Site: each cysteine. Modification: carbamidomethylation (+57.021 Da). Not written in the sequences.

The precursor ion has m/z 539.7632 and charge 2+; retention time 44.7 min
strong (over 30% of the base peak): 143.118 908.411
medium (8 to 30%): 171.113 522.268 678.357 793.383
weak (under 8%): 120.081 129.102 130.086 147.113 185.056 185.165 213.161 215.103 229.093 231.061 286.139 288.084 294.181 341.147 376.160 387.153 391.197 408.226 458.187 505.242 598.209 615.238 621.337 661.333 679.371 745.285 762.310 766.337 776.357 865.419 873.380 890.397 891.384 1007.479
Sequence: AVDDGVNNFK (99%)
Molecular formula: C46H71N13O17 | Monoisotopic mass: 1077.5091 Da | Precursor error: +2.6 ppm | Intensity explained: 93% | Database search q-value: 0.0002 | From protein: T-complex protein 1 subunit theta (RvY_14380-1, A0A1D1VR29) | Location: 392-401 | Organism: Ramazzottius varieornatus | Measured neutral mass: 1077.512 Da | Residues whose order the peaks leave open: none
Annotated peaks: 120.081 imm. F; 129.102 y1-H2O; 130.086 y1-NH3; 143.118 a2; 147.113 y1; 171.113 b2; 215.103 VD internal; 229.093 NN internal; 231.061 DD internal; 286.139 b3; 288.084 DDG internal; 294.181 y2; 376.160 NNF internal; 387.153 VDDG internal; 391.197 y3-NH3; 408.226 y3; 458.187 b5; 505.242 y4-NH3; 522.268 y4; 621.337 y5; 661.333 y6-NH3; 678.357 y6; 776.357 y7-NH3; 793.383 y7; 890.397 y8-H2O; 891.384 y8-NH3; 908.411 y8; 1007.479 y9

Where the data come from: Species listed for the study: Ramazzottius varieornatus and Hypsibius exemplaris. The sample: material: storage cells; treatment: starved 48 h. Proteolysis: trypsin. Spectra were recorded on Orbitrap Exploris 480 using HCD fragmentation.